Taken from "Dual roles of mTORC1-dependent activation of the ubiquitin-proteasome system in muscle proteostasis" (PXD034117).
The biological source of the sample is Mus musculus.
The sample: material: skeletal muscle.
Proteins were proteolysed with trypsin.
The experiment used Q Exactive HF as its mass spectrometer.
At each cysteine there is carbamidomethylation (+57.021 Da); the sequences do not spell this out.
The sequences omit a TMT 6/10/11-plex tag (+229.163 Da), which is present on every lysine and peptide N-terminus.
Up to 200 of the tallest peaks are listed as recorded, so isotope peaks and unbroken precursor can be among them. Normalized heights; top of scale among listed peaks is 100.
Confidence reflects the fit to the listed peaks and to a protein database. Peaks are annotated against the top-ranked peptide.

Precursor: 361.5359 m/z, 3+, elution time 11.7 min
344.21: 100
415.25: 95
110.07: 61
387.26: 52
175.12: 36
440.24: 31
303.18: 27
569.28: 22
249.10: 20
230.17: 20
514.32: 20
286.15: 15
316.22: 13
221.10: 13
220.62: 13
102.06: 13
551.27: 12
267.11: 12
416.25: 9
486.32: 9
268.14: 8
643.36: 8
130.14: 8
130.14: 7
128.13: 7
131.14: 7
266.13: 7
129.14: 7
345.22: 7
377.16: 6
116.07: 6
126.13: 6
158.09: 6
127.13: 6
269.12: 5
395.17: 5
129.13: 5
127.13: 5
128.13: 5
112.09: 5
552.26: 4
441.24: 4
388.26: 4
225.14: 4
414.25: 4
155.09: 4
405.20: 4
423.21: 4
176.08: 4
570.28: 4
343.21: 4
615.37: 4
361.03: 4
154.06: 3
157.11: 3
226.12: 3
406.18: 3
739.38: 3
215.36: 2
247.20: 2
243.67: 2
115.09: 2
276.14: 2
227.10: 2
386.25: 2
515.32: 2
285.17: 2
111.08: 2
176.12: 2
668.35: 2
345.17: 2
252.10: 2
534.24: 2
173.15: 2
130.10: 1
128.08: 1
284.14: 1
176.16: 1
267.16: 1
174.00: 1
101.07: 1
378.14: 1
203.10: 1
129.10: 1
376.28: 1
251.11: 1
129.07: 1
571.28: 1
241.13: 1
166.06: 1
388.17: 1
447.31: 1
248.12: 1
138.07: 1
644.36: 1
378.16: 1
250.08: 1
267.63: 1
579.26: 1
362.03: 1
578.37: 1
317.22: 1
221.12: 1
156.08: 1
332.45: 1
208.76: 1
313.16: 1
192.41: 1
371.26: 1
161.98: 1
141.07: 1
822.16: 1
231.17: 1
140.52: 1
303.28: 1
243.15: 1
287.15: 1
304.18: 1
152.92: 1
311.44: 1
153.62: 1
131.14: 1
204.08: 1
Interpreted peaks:
175.12,y1 +R
303.18,y2 +Q
440.24,y3 +H
220.62,y3++
569.28,y4 +E
668.35,y5 +V
739.38,y6 +A
344.21,b1 +N
415.25,b2 +A
514.32,b3 +V
643.36,b4 +E
157.11,y1-H2O
158.09,y1-NH3
285.17,y2-H2O
286.15,y2-NH3
423.21,y3-NH3
551.27,y4-H2O
552.26,y4-NH3
276.14,y4-H2O++
316.22,a1
387.26,a2
486.32,a3
615.37,a4
249.10,internal-EH-H2O
266.13,internal-HQ
267.11,internal-EH
377.16,internal-EHQ-H2O
395.17,internal-EHQ
101.07,Q immonium
102.06,E immonium
110.07,H immonium
112.09,R-NH3 immonium
230.17,cleaved tag
126.13,reporter ion
127.13,reporter ion
127.13,reporter ion
128.13,reporter ion
128.13,reporter ion
129.13,reporter ion
129.14,reporter ion
130.14,reporter ion
130.14,reporter ion
131.14,reporter ion
131.14,reporter ion
111.08,H immonium isotope
176.12,y1 isotope
221.12,y3++ isotope
231.17,cleaved tag isotope
287.15,y2-NH3 isotope
304.18,y2 isotope
317.22,a1 isotope
345.22,b1 isotope
378.16,internal-EHQ-H2O isotope
388.26,a2 isotope
416.25,b2 isotope
441.24,y3 isotope
515.32,b3 isotope
570.28,y4 isotope
571.28,y4 2nd isotope
644.36,b4 isotope
Suggested sequence: NAVEHQR
Match confidence: 99%
Modified residues: only the fixed ones | Chemical formula: C42[13C]4H76N15[15N]O14 | Monoisotopic mass: 1081.5831 Da | Precursor mass error: +2.5 ppm | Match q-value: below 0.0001 | Protein: Kinectin (Ktn1, Q61595) | Position in protein: 996-1002 | Order taken from the database: none